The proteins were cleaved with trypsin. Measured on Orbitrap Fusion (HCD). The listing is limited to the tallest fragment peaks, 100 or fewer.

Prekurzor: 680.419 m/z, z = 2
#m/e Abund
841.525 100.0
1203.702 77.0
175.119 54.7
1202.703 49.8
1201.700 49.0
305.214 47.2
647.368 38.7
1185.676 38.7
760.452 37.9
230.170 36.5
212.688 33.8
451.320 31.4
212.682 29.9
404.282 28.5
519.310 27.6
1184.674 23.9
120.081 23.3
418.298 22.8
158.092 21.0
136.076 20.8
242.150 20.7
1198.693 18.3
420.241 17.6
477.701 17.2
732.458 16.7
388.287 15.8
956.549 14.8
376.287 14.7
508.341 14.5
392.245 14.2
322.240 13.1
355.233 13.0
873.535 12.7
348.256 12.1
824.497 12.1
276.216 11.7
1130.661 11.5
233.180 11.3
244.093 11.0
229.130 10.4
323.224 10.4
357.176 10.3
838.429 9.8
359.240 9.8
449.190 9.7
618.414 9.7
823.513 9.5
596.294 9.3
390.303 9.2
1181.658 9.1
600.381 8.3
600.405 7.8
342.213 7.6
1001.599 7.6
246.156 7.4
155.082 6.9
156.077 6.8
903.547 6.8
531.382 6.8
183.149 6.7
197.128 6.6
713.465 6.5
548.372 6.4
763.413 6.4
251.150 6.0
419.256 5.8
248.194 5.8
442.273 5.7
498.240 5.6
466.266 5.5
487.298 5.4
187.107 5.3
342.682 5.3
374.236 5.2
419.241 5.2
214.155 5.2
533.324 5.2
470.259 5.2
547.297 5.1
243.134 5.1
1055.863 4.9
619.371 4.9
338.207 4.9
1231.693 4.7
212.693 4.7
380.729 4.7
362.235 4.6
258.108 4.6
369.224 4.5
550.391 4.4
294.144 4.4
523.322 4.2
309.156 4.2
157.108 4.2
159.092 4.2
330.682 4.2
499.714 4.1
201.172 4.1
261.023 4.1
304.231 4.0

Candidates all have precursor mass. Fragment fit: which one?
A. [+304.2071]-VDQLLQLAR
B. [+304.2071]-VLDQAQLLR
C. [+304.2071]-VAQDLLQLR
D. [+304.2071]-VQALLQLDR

Candidate A.

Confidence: confident, 99%
Marked peaks: y1-H2O 157.108, y1-NH3 158.092, y1 175.119, y2-NH3 229.130, y2 246.156, cleaved tag 305.214, y3-NH3 342.213, internal QLL 355.233, internal DQL 357.176, y3 359.240, a1 376.287, b1 404.282, internal DQLL 470.259, y4 487.298, b2 519.310, y5 600.381, a3 619.371, b3 647.368, y6 713.465, a4 732.458, b4 760.452, y7-NH3 824.497, y7 841.525, b5 873.535, y8 956.549, b6 1001.599